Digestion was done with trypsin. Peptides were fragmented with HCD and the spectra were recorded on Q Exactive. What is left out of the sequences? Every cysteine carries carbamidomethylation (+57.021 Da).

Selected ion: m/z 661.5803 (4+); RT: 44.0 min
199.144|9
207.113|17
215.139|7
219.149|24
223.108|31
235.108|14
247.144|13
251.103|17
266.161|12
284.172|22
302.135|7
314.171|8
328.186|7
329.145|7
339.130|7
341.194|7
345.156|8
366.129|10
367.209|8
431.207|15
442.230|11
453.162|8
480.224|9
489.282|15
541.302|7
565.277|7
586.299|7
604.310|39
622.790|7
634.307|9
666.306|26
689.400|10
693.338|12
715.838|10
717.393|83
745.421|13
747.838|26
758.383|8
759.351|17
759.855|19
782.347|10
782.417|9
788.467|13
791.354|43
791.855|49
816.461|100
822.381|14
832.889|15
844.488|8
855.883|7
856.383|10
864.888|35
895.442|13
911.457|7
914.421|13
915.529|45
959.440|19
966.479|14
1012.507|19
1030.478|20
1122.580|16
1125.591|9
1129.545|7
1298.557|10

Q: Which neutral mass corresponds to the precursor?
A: That works out to 2642.292 Da: (m/z − 1.00728) × 4.

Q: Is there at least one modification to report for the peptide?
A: Yes, it has oxidation on M20.

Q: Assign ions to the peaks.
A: 199.144 int(VV); 207.113 int(FS-CO); 219.149 int(VF-CO); 223.108 int(SY-CO); 235.108 int(FS); 247.144 int(VF); 251.103 int(SY); 266.161 y2-H2O; 284.172 y2; 302.135 int(SDV); 328.186 int(VDL); 329.145 int(NVD); 366.129 int(YSD); 367.209 y3-CH4SO; 431.207 y3; 442.230 int(NVDL); 453.162 int(SYSD); 480.224 y7++; 489.282 b4; 565.277 y9++; 586.299 b5-H2O; 604.310 b5; 622.790 y10++; 634.307 y11-CH4SO++; 666.306 y11++; 689.400 a6; 693.338 y5; 715.838 y12-CH4SO++; 717.393 b6; 747.838 y12++; 758.383 y6-CH4SO; 759.351 y13-CH4SO++; 759.855 y13-CH4SO++ isotope; 782.347 y13-H2O++; 788.467 a7; 791.354 y13++; 791.855 y13++ isotope; 816.461 b7; 822.381 y6; 832.889 y14-CH4SO++; 855.883 y14-H2O++; 856.383 y14-H2O++ isotope; 864.888 y14++; 895.442 y7-CH4SO; 911.457 b16++; 914.421 y15++; 915.529 b8; 959.440 y7; 966.479 y8-CH4SO; 1030.478 y8; 1129.545 y9

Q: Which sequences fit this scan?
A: KFNVDLVVFSYSDVAHEYVM(ox)HK
Reliability: 0.99

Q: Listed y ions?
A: y2, y3, y5, y6, y7, y8, y9, y10, y11, y12, y13, y14 and y15.